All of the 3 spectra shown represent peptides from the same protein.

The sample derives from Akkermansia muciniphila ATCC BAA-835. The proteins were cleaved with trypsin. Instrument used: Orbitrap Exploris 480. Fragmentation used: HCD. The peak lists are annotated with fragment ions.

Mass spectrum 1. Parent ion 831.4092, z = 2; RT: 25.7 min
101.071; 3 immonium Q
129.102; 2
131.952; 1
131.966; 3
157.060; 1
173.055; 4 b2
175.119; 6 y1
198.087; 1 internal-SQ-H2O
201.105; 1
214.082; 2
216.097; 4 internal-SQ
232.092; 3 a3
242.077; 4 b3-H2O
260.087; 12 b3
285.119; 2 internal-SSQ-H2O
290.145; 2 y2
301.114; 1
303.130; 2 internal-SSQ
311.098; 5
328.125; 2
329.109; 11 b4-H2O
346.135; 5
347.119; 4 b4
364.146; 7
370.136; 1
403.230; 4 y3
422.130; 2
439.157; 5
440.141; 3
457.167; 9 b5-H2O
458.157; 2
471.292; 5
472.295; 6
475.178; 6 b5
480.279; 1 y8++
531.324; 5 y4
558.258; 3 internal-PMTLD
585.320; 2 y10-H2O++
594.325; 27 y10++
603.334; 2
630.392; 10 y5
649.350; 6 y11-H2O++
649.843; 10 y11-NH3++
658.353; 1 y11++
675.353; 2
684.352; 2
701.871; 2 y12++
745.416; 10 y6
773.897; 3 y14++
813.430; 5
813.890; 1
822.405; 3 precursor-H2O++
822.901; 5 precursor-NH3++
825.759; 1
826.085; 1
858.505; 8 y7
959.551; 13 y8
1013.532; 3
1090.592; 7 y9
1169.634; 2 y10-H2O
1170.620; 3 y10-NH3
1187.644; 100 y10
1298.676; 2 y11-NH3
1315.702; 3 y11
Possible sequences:
* DGSSQPMTLDVKLDR (prob. 99%)

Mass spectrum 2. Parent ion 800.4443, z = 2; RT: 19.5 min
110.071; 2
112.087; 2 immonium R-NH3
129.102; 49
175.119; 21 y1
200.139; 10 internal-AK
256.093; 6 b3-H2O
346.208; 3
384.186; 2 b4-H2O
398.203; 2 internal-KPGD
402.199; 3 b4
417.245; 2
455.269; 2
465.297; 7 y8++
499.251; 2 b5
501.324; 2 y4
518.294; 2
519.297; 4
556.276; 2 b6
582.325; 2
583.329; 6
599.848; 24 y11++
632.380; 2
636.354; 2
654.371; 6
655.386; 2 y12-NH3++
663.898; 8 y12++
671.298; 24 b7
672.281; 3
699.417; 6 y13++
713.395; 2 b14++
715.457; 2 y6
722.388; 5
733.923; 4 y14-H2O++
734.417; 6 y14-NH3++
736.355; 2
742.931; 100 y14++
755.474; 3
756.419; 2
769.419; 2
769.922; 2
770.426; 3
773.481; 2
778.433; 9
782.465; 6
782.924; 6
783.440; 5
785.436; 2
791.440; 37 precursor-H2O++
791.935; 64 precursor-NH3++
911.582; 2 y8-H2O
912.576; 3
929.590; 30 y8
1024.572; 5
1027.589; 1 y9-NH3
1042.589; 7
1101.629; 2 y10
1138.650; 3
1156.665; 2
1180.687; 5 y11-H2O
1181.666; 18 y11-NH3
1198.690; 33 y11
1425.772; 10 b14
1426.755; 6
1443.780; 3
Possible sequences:
* DSAKPGDTITLGIRR (prob. 99%)

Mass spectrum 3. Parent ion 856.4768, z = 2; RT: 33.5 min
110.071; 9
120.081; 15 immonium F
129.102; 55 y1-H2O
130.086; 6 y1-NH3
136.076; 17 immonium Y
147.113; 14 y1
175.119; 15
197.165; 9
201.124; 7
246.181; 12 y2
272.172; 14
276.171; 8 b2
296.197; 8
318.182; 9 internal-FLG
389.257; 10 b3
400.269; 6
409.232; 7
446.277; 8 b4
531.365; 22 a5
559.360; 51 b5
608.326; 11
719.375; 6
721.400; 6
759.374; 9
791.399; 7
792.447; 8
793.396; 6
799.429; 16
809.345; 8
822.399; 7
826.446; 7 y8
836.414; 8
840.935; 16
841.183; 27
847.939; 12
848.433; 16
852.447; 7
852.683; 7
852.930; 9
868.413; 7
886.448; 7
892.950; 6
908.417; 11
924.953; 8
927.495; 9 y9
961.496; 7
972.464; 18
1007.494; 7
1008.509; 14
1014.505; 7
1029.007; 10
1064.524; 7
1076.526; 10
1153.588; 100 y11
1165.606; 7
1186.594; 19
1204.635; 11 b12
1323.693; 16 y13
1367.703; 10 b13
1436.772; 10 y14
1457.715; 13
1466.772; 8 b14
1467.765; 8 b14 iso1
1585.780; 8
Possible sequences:
* KFLGLPETGGGFYVVK (prob. 99%)
Another precursor seems to contribute: VTIEALGDSVQGGSTFSEALAQHPR (3+, m/z 857.43): y1 = 175.119, b2 = 201.124, y2 = 272.172, y3 = 409.232, y5 = 608.326, y7 = 792.447, b9 = 886.448, y14 = 1457.715, y15 = 1585.780

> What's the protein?
Trypsin-like protein serine protease typically periplasmic contain C-terminal PDZ domain-like protein (Amuc_0670, B2UPX2).

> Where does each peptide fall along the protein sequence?
KFLGLPETGGGFYVVK (277-292), DSAKPGDTITLGIRR (340-354), DGSSQPMTLDVKLDR (358-372).

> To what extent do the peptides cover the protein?
46 of 526 residues, which is 9%.